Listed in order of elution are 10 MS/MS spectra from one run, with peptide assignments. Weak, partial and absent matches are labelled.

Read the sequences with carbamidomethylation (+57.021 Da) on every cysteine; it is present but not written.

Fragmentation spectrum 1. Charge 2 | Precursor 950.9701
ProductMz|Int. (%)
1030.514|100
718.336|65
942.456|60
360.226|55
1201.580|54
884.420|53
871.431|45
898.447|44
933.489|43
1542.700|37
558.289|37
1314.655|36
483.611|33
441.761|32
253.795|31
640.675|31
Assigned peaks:
360.226: y(3)
718.336: y(6)
871.431: b(8)
942.456: parent-NH3 2+
1030.514: y(9)
1201.580: y(11)
1314.655: y(12)
Suggested sequence: KSQENLGNPSKNEDNVK [90%]
Share of listed intensity explained: 55%
Bonds covered: 5 of 16
Protein: Protein FAM234A (FAM234A, Q9H0X4)
Protein positions: 20-36
Organism: Homo sapiens
Measured neutral mass: 1899.926 Da

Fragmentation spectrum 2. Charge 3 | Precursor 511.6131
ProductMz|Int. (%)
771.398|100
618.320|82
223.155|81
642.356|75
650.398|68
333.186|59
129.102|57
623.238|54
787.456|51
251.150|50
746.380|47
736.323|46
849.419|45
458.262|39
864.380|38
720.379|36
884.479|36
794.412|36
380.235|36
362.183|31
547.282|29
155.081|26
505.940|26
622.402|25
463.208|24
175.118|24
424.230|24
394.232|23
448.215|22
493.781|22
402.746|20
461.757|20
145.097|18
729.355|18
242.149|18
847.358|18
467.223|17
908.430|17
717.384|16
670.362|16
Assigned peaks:
175.118: y(1)
223.155: int(LH-CO)
251.150: int(LH)
333.186: y(3)
394.232: b(7) 2+
448.215: y(4)
458.262: b(8) 2+
493.781: b(9) 2+
505.940: parent-NH3 3+
547.282: y(5)
618.320: y(6)
622.402: a(6)
650.398: b(6)
717.384: y(13) 2+
729.355: y(7)-NH3
746.380: y(7)
787.456: b(7)
Suggested sequence: VPRPSLHQAVDTGR [99%]
Share of listed intensity explained: 46%
Bonds covered: 8 of 13
Protein: Protein EFR3 homolog B (EFR3B, Q9Y2G0)
Protein positions: 405-418
Organism: Homo sapiens
Measured neutral mass: 1531.817 Da

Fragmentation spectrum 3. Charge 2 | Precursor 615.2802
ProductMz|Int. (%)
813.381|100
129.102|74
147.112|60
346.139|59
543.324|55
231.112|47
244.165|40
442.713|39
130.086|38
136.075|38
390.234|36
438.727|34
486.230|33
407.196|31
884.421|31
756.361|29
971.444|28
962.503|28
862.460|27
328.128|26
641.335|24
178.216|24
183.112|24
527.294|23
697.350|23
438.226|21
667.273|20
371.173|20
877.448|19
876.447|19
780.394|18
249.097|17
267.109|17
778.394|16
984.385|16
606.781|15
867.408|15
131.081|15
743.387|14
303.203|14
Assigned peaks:
129.102: y(1)-H2O
130.086: y(1)-NH3
147.112: y(1)
231.112: a(2)
303.203: y(3)
328.128: b(3)-H2O
346.139: b(3)
390.234: y(4)
407.196: y(8) 2+
442.713: y(9) 2+
486.230: y(10) 2+
527.294: y(5)
641.335: y(6)
756.361: y(7)
813.381: y(8)
884.421: y(9)
971.444: y(10)
984.385: b(10)
Suggested sequence: (-17.03)-QFSAGDNHSGVK [99%]
Share of listed intensity explained: 58%
Bonds covered: 10 of 11
Protein: Sushi domain-containing protein 5 (SUSD5, O60279)
Protein positions: 317-328
Organism: Homo sapiens
Measured neutral mass: 1228.546 Da

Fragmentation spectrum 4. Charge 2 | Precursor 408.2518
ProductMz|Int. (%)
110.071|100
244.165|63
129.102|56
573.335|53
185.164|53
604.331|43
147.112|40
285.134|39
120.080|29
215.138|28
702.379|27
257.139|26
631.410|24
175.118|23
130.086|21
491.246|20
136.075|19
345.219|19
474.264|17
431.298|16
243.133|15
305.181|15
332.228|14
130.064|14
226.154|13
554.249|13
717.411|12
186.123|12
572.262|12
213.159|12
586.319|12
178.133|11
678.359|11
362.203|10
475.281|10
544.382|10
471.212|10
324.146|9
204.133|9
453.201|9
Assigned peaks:
129.102: y(1)-H2O
130.086: y(1)-NH3
147.112: y(1)
332.228: y(3)
431.298: y(4)
544.382: y(5)
631.410: y(6)
Suggested sequence: (+42.01)-AASLVGKK [90%]
Share of listed intensity explained: 19%
Bonds covered: 5 of 7
Protein: Inosine triphosphate pyrophosphatase (ITPA, Q9BY32)
Protein positions: 2-9
Organism: Homo sapiens
Measured neutral mass: 814.489 Da
Probably mixed in: VLLGETGK, 2+, precursor 408.74. Ions: y(2) 204.133, b(2) 213.159, y(3) 305.181, y(5) 491.246, y(6) 604.331, y(7) 717.411

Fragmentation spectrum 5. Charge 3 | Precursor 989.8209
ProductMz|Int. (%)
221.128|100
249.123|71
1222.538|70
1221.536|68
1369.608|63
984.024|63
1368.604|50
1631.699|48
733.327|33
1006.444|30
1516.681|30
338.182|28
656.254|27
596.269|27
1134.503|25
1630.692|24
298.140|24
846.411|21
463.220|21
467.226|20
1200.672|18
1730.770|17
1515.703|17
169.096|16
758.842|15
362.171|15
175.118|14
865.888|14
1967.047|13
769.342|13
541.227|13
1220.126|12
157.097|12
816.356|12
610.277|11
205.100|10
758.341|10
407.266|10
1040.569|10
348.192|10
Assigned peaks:
205.100: a(2)
407.266: y(3)
984.024: y(17) 2+
1040.569: y(18) 2+
1200.672: y(10)
1967.047: y(17)
Suggested sequence: TMPAEGADDIPGPVTWEPRPENSIFLK [60%]; something unlisted [40%]
Measured neutral mass: 2966.441 Da
Probably mixed in: TFVDFFSQCLHEEYR, 2+, precursor 989.44. Ions: y(1) 175.118, b(2) 249.123, y(2) 338.182, b(3) 348.192, b(4) 463.220, y(3) 467.226, y(4) 596.269, y(5) 733.327, y(6) 846.411, y(7) 1006.444, y(8) 1134.503, y(9) 1221.536, y(10) 1368.604, y(12) 1630.692

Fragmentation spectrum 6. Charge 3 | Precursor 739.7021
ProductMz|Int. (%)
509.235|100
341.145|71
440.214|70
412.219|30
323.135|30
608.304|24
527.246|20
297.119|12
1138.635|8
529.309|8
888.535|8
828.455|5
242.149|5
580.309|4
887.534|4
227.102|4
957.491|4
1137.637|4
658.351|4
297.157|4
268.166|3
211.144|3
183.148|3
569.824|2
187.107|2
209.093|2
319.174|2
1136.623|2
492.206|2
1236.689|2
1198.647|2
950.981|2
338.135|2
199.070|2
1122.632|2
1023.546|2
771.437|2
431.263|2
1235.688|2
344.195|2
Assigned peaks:
297.119: b(4)-NH3
319.174: y(3)
529.309: y(5)
608.304: b(7)-NH3
658.351: y(6)
771.437: y(7)
828.455: y(8)
957.491: y(9)
1198.647: y(11)
Suggested sequence: GGAQTPLYCALQEGIEPLSGR [90%]
Share of listed intensity explained: 14%
Bonds covered: 7 of 20
Protein: Dehydrogenase/reductase SDR family member 13 (DHRS13, Q6UX07)
Protein positions: 260-280
Organism: Homo sapiens
Measured neutral mass: 2216.084 Da

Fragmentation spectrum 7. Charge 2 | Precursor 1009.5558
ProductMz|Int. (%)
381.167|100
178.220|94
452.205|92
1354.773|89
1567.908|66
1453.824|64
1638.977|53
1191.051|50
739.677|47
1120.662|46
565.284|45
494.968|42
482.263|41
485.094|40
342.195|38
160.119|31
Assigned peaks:
381.167: b(3)
452.205: b(4)
565.284: b(5)
1120.662: y(10)
1354.773: y(12)
1453.824: y(13)
Suggested sequence: GWHALVSFLNVAHNAILR [90%]
Share of listed intensity explained: 47%
Bonds covered: 5 of 17
Protein: Retinal-specific phospholipid-transporting ATPase ABCA4 (ABCA4, P78363)
Protein positions: 1623-1640
Organism: Homo sapiens
Measured neutral mass: 2017.097 Da

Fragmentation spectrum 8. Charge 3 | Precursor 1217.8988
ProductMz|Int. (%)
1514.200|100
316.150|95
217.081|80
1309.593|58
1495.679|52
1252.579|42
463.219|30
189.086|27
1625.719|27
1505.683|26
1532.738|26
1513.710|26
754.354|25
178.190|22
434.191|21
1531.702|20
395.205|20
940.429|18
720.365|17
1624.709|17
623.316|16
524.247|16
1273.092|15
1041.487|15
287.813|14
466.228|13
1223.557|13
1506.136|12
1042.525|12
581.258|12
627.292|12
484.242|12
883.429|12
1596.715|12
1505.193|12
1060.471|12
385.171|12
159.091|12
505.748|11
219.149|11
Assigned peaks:
159.091: immonium W
189.086: a(2)
217.081: b(2)
316.150: b(3)
385.171: int(PGET)
395.205: y(3)
463.219: b(4)
484.242: int(PGETV)
524.247: y(4)
623.316: y(5)
754.354: y(6)
940.429: y(7)
1041.487: y(8)
1252.579: y(10)
1309.593: y(11)
1495.679: y(12)
1505.193: y(28)-NH3 2+
1505.683: y(28)-NH3 2+ iso1
1513.710: y(28) 2+
1624.709: y(13)
1625.719: y(13) iso1
Suggested sequence: SEVFYPGETVVHGPGEATAVEWGPNTWMVEYGR [90%]
Share of listed intensity explained: 63%
Bonds covered: 14 of 32
Protein: Sigma non-opioid intracellular receptor 1 (SIGMAR1, Q99720)
Protein positions: 143-175
Organism: Homo sapiens
Measured neutral mass: 3650.675 Da

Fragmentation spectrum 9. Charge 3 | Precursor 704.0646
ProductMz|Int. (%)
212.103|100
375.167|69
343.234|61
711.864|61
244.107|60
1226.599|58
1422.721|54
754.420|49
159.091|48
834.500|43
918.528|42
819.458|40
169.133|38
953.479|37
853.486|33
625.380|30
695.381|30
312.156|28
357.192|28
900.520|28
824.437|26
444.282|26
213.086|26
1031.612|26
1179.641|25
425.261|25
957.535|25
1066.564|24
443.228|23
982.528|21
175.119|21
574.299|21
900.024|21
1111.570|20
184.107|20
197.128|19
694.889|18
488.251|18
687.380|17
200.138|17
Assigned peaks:
169.133: a(2)
175.119: y(1)
197.128: b(2)
312.156: b(3)
834.500: y(15) 2+
900.024: y(16) 2+
900.520: y(16) 2+ iso1
957.535: y(17) 2+
Suggested sequence: VPDMPVRPGQLFSATLLLR [60%]; something unlisted [40%]
Measured neutral mass: 2109.172 Da

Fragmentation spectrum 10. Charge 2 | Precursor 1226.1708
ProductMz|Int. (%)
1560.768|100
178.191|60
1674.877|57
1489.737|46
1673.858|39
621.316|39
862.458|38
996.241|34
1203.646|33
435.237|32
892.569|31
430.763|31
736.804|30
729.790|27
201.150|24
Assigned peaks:
435.237: y(3)
621.316: y(4)
862.458: y(7)
1203.646: y(10)
1489.737: y(13)
1560.768: y(14)
1673.858: y(15)
Suggested sequence: ALLAAGPALIANGDELVAAVWPYR [90%]
Share of listed intensity explained: 53%
Bonds covered: 7 of 23
Protein: Endoplasmic reticulum transmembrane helix translocase (ATP13A1, Q9HD20)
Protein positions: 34-57
Organism: Homo sapiens
Measured neutral mass: 2450.327 Da

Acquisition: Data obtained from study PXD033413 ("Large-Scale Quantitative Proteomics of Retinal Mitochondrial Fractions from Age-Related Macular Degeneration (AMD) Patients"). The sample comes from Homo sapiens. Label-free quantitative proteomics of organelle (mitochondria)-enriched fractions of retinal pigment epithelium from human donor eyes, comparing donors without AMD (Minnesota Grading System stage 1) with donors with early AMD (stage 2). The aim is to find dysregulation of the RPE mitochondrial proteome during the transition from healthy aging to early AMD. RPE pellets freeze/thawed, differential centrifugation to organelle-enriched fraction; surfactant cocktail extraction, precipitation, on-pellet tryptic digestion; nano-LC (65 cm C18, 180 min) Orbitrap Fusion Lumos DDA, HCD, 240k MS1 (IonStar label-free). The sample: material: retinal pigment epithelium, organelle-enriched fraction; clinical group: early AMD (Minnesota Grading System stage 2). Digestion: trypsin. The instrument used was Orbitrap Fusion Lumos.